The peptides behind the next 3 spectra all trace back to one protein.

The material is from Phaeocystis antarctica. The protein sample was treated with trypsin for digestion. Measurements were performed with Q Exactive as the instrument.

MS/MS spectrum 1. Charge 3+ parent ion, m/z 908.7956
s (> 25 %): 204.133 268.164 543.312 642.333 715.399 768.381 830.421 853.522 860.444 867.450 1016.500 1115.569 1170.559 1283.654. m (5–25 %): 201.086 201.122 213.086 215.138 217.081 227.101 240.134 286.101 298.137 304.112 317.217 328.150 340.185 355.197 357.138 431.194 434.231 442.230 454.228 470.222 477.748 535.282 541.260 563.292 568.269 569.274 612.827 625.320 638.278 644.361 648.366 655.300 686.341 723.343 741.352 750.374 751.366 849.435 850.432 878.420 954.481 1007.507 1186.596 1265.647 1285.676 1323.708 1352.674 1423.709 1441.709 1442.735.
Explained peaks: 204.13 = y2 +GK | 317.22 = y3 +I | 543.31 = y5 +PE | 644.36 = y6 +T | 715.40 = y7 +A | 830.42 = y8 +D | 1016.50 = y9 +W | 1115.57 = y10 +V | 1186.60 = y11 +A | 642.33 = y12++ +P | 357.14 = b4 | 470.22 = b5 +I | 541.26 = b6 +A | 655.30 = b7 +N | 768.38 = b8 +L | 867.45 = b9 +V | 954.48 = b10 +S | 1170.56 = b12 +TD | 1283.65 = b13 +L | 1441.71 = b15 +SA | 638.28 = b7-NH3 | 750.37 = b8-H2O | 751.37 = b8-NH3 | 849.44 = b9-H2O | 850.43 = b9-NH3 | 1352.67 = b14-H2O | 1423.71 = b15-H2O | 442.23 = a5 | 201.12 = LS internal | 213.09 = PD internal | 217.08 = TD internal | 227.10 = PE internal | 240.13 = APA internal | 268.16 = PAV internal | 286.10 = STD-H2O internal | 304.11 = STD internal | 328.15 = TPE internal | 340.19 = PEI internal | 454.23 = PDGIA internal | 568.27 = PDGIAN internal
Peptide call: SPDGIANLVSTDLSAPAVWDATPEIGK
How sure: confident
Other possibilities: n/a

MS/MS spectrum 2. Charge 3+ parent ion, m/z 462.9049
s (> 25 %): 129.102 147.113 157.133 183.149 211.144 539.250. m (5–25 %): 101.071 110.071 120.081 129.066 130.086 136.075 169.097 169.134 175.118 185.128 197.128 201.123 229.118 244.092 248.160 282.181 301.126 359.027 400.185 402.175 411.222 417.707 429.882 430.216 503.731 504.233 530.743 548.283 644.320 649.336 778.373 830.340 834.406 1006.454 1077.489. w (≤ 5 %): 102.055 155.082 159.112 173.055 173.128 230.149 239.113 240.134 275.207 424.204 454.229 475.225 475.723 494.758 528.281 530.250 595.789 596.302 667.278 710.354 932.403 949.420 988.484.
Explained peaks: 147.11 = y1 +K | 248.16 = y2 +T | 411.22 = y3 +Y | 548.28 = y4 +H | 649.34 = y5 +T | 834.41 = y7 +GQ | 417.71 = y7++ | 949.42 = y8 +D | 475.23 = y8++ | 1006.45 = y9 +G | 503.73 = y9++ | 1077.49 = y10 +A | 539.25 = y10++ | 595.79 = y11++ +L | 644.32 = y12++ +P | 429.88 = y12+++ | 197.13 = b2 +VP | 129.10 = y1-H2O | 130.09 = y1-NH3 | 230.15 = y2-H2O | 932.40 = y8-NH3 | 530.25 = y10-H2O++ | 530.74 = y10-NH3++ | 169.13 = a2 | 129.07 = AG internal | 157.13 = LA-CO internal | 173.06 = GD internal | 183.15 = PL-CO internal | 185.13 = LA internal | 211.14 = PL internal | 239.11 = TH internal | 244.09 = AGD internal | 282.18 = PLA internal | 301.13 = HY internal | 402.18 = THY internal | 454.23 = PLAGD internal | 101.07 = imm(Q) | 110.07 = imm(H) | 136.08 = imm(Y) | 430.22 = y12+++ isotope
Peptide call: VPLAGDGQTHYTK
How sure: confident
Other possibilities: n/a

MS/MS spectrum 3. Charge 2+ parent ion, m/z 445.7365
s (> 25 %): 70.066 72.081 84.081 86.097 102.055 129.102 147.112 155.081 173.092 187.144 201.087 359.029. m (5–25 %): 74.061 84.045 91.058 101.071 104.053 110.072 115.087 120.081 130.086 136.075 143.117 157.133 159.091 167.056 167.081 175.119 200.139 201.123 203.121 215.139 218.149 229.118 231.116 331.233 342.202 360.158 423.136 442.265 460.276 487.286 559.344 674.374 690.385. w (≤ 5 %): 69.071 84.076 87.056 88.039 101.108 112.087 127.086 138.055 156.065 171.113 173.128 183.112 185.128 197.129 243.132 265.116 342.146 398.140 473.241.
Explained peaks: 147.11 = y1 +K | 218.15 = y2 +A | 331.23 = y3 +L | 460.28 = y4 +E | 559.34 = y5 +V | 690.39 = y6 +M | 201.09 = b2 +AE | 129.10 = y1-H2O | 130.09 = y1-NH3 | 200.14 = y2-H2O | 201.12 = y2-NH3 | 442.27 = y4-H2O | 173.09 = a2 | 157.13 = LA-CO internal | 185.13 = LA internal | 203.12 = MV-CO internal | 215.14 = EL-CO internal | 229.12 = VE internal | 231.12 = MV internal | 243.13 = EL internal | 342.15 = EMV-H2O internal | 342.20 = VEL internal | 360.16 = EMV internal | 473.24 = MVEL internal | 72.08 = imm(V) | 84.05 = imm(E-H2O) | 84.08 = imm(K-NH3) | 86.10 = imm(L/I) | 101.11 = imm(K) | 102.06 = imm(E) | 104.05 = imm(M)
Peptide call: AEMVELAK
How sure: confident
Other possibilities: n/a

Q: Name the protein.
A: Uncharacterized protein (PANT1444_LOCUS3171, A0A7S0E451).

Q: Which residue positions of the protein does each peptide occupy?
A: AEMVELAK (34-41), SPDGIANLVSTDLSAPAVWDATPEIGK (99-125), VPLAGDGQTHYTK (143-155).

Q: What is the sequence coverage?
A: The covered part amounts to 48 of 256 residues (19%).